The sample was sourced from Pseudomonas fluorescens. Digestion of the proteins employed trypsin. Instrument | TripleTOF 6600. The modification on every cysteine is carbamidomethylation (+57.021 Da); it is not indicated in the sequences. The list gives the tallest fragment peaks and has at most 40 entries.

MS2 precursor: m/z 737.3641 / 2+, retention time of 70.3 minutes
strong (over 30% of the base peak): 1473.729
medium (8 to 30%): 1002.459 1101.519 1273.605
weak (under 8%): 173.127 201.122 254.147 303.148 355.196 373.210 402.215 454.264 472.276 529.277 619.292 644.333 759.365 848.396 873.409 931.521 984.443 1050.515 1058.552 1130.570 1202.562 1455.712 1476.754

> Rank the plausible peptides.
VTATVENDEIVFH (very high)

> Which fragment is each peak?
303.148 y2 | 402.215 y3 | 644.333 y5 | 759.365 y6 | 873.409 y7 | 1002.459 y8 | 1101.519 y9 | 1202.562 y10 | 1273.605 y11 | 201.122 b2 | 373.210 b4 | 472.276 b5 | 984.443 y8-H2O | 254.147 b3-H2O | 355.196 b4-H2O | 454.264 b5-H2O | 173.127 a2 | 1473.729 p